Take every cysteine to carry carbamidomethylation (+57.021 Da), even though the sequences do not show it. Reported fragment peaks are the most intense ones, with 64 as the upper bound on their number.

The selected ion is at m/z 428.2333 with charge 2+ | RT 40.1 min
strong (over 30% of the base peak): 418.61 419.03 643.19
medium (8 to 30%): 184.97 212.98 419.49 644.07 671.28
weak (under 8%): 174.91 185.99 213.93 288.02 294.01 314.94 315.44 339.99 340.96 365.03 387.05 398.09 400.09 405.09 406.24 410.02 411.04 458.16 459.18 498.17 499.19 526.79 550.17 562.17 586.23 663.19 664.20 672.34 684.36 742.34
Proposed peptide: LVGYEFK
ID confidence: good
Mods: none | Elemental formula: C42H62N8O11 | Mass error: -2.1 ppm | Matched intensity: 63% | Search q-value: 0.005 | Neutral mass: 854.452 Da | Order not shown by the fragments: G3-E5, F6-K7
Explained peaks: {"294.01": "y2", "643.19": "y5", "742.34": "y6", "212.98": "b2", "562.17": "b5", "184.97": "a2", "419.03": "p-H2O++", "644.07": "y5 isotope"}

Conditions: Organism of origin: Rhizobium cf. leguminosarum. Recorded for this sample: material: whole cell lysate; treatment: sulfoquinovose. Protein cleavage by trypsin. Recorded with CID fragmentation (instrument: LTQ Orbitrap Elite). Fragments were measured at unit resolution, so match them within 0.5 m/z.